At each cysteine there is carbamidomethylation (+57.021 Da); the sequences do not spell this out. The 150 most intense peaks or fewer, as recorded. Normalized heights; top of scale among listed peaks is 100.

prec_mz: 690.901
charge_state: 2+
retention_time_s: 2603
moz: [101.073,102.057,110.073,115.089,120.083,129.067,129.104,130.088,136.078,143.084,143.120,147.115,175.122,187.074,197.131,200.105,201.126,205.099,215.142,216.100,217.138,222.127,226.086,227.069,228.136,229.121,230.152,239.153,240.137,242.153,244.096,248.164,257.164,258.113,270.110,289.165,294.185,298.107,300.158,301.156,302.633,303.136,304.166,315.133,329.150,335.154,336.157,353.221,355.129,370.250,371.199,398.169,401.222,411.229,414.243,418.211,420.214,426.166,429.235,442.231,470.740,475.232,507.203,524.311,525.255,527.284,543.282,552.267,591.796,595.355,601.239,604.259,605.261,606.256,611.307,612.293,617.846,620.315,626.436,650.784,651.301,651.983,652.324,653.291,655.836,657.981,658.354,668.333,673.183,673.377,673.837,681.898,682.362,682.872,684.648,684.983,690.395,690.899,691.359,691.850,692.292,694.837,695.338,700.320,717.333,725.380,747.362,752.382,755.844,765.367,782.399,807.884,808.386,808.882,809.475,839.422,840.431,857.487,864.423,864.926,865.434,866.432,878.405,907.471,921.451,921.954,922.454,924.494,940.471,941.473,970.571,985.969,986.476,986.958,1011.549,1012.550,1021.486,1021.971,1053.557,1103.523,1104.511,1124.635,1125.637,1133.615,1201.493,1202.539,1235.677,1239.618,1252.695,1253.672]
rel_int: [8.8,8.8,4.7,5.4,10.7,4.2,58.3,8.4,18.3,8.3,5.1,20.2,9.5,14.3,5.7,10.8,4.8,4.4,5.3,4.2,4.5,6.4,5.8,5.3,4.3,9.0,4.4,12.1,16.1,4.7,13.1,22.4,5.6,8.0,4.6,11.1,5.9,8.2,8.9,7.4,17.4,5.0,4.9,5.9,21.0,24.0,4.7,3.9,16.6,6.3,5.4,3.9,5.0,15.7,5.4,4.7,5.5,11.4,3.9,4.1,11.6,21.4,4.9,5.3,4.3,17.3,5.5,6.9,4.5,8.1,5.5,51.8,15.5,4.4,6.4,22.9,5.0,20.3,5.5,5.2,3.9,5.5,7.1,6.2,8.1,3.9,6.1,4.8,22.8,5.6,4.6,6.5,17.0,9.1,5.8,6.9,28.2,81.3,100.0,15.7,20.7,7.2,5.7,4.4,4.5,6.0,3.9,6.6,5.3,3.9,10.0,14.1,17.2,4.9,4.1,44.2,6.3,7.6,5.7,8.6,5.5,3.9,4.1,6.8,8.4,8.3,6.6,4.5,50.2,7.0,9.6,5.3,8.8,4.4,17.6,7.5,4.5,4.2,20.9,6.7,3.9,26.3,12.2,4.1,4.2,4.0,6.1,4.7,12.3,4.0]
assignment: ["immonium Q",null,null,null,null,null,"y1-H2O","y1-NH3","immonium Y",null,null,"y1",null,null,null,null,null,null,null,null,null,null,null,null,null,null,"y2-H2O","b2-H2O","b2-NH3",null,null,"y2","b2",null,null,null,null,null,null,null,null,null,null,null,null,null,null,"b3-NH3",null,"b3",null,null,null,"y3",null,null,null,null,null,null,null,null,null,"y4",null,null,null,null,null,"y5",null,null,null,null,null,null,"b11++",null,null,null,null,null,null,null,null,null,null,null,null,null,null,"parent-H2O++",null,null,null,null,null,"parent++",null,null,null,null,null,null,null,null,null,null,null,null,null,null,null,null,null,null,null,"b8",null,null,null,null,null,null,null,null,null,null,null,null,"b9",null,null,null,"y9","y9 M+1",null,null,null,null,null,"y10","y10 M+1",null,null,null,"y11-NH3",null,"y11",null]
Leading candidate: KQLSDTIALYTK
Confidence: very strong, 99%
Lower-ranked matches: none
Monoisotopic mass: 1379.7660 Da | Cleavages seen: 8 of 11 | Organism: Carnobacterium maltaromaticum | Neutral mass: 1379.787 Da

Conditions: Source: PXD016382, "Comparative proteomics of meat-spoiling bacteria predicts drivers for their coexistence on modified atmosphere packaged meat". Conditions of this sample: material: bacterial cells; medium: meat simulation medium; time: exponential growth phase. The digest was prepared with trypsin. MS instrument: Q Exactive HF-X | fragmentation: HCD.